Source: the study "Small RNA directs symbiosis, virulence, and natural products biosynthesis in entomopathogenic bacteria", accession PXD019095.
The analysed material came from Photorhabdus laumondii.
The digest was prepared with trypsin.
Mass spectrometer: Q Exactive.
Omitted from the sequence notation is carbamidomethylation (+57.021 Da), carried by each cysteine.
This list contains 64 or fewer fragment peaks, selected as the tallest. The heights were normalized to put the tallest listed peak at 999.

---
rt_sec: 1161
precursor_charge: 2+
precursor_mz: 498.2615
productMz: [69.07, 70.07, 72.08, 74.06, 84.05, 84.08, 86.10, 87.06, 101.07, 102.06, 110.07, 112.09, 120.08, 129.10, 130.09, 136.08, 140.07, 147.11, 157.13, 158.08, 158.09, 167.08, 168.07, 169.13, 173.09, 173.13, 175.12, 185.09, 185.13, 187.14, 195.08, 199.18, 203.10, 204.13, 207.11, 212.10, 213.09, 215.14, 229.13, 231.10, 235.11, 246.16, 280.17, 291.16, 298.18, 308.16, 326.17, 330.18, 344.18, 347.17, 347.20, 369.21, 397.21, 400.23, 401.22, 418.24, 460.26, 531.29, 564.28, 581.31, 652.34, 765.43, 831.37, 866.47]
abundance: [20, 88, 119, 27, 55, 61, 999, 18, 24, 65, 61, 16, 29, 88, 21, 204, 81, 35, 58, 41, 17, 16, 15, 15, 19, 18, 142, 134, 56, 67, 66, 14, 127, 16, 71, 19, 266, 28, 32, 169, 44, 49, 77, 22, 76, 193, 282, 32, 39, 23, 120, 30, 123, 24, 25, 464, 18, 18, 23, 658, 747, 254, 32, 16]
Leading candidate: ETIAYATAR (0.99)
Modifications: none; Chemical formula: C43H70N12O15; Precursor mass error: +0.1 ppm; Matched intensity: 78%; Protein: Phage tail protein (GPY51_16900, A0A6L9JRR2); Measured neutral mass: 994.508 Da; Residues the ladder does not order: none
Peak labels:
| m/z | ion |
|---|---|
| 175.12 | y(1) |
| 246.16 | y(2) |
| 347.20 | y(3) |
| 418.24 | y(4) |
| 581.31 | y(5) |
| 291.16 | y(5)++ |
| 652.34 | y(6) |
| 765.43 | y(7) |
| 866.47 | y(8) |
| 231.10 | b(2) |
| 344.18 | b(3) |
| 158.09 | y(1)-NH3 |
| 229.13 | y(2)-NH3 |
| 330.18 | y(3)-NH3 |
| 400.23 | y(4)-H2O |
| 401.22 | y(4)-NH3 |
| 564.28 | y(5)-NH3 |
| 213.09 | b(2)-H2O |
| 326.17 | b(3)-H2O |
| 397.21 | b(4)-H2O |
| 102.06 | a(1) |
| 203.10 | a(2) |
| 157.13 | int(IA-CO) |
| 173.09 | int(AT) |
| 185.13 | int(IA) |
| 187.14 | int(TI-CO) |
| 207.11 | int(AY-CO) |
| 215.14 | int(TI) |
| 235.11 | int(AY) |
| 74.06 | immonium T |
| 84.05 | immonium E-H2O |
| 86.10 | immonium L/I |
| 112.09 | immonium R-NH3 |
| 136.08 | immonium Y |